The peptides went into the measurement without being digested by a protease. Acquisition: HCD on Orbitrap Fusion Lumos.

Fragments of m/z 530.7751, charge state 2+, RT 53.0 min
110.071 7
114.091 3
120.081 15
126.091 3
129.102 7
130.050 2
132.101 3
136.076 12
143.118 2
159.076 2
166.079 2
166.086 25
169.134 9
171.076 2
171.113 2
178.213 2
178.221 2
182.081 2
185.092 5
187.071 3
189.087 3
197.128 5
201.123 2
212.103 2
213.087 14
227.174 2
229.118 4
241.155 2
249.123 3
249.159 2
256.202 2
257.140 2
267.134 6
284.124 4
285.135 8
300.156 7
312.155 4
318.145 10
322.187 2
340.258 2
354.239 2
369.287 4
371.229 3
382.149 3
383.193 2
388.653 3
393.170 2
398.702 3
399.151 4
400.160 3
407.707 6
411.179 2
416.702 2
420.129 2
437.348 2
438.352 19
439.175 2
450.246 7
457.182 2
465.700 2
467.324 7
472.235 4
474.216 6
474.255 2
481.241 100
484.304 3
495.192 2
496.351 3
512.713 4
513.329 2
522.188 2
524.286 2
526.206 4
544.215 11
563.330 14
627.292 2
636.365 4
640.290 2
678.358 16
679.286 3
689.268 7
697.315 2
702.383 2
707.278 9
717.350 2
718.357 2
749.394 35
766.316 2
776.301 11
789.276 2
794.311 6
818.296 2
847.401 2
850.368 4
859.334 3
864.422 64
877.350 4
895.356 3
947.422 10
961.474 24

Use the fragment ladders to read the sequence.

Precursor at m/z 530.7751 and 2+, hence neutral mass 1059.536 Da.

The y series goes from the C-terminus, and its starting value is water plus a proton (19.018):
y1 166.086: +147.068 = F
y2 322.187: +156.101 = R
y3 450.246: +128.059 = Q
y4 563.330: +113.084 = L/I
y5 678.358: +115.028 = D
y6 749.394: +71.036 = A
y7 864.422: +115.028 = D
y8 961.474: +97.052 = P
Spacing between the final y ion and MH+: 99.07 = V

b ions read from the N-terminal end; the starting point is a proton (1.007):
b2 197.128: +196.121 = possibly P + V (order not shown)
b3 312.155: +115.027 = D
b4 383.193: +71.038 = A

Match: VPDADIQRF, calculated mass 1059.535 Da. These steps cannot tell L from I.

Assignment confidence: high, 99%
Ion assignments:
y1: 166.09
y2: 322.19
y3: 450.25
y4: 563.33
y5: 678.36
y6: 749.39
y7: 864.42
y8: 961.47
y8²⁺: 481.24
b2: 197.13
b3: 312.16
b4: 383.19
y7-NH3: 847.40
y8-H2O²⁺: 472.24
a2: 169.13
int(DA-CO): 159.08
int(PD-CO): 185.09
int(DA): 187.07
int(DI-CO): 201.12
int(PD): 213.09
int(DI): 229.12
int(PDA): 284.12
int(ADI): 300.16
int(PDAD): 399.15
int(PDADIQ): 640.29
imm(F): 120.08